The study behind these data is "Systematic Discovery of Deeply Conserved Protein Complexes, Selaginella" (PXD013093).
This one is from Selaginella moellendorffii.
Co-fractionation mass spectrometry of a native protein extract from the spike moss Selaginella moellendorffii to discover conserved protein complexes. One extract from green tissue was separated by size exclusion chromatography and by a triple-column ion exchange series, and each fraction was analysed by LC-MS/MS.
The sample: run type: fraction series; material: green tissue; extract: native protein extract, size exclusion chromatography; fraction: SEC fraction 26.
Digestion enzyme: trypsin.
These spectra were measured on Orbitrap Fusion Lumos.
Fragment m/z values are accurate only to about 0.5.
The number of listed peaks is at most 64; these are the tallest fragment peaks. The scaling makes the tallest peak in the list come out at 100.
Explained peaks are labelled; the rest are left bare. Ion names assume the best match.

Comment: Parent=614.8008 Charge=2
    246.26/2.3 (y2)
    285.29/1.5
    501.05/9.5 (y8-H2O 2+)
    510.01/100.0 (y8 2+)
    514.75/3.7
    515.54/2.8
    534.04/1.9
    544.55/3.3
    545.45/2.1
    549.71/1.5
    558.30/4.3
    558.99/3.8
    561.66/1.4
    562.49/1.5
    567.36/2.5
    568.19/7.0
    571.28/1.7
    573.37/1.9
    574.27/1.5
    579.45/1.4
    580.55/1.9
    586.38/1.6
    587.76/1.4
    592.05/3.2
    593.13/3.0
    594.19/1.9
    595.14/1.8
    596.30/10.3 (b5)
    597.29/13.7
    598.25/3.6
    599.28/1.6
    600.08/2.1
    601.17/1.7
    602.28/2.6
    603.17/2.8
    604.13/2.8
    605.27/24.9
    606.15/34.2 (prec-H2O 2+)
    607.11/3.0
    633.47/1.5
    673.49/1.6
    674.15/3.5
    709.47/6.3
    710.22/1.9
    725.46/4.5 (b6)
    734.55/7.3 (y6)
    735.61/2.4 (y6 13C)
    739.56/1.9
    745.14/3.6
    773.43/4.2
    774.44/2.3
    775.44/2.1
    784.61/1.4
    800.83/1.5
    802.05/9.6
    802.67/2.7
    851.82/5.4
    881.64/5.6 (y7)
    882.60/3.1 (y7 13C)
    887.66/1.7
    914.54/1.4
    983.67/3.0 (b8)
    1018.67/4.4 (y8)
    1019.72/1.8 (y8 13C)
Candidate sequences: {"LPHFTEEEAR": 0.99}
Elemental formula: C54H81N15O18; Calculated mass: 1227.5884 Da; Precursor mass error: -1.1 ppm; Intensity explained: 53%; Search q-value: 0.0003; Protein: beta-glucosidase (SELMODRAFT_151109, D8RYS2); Taxon: Selaginella moellendorffii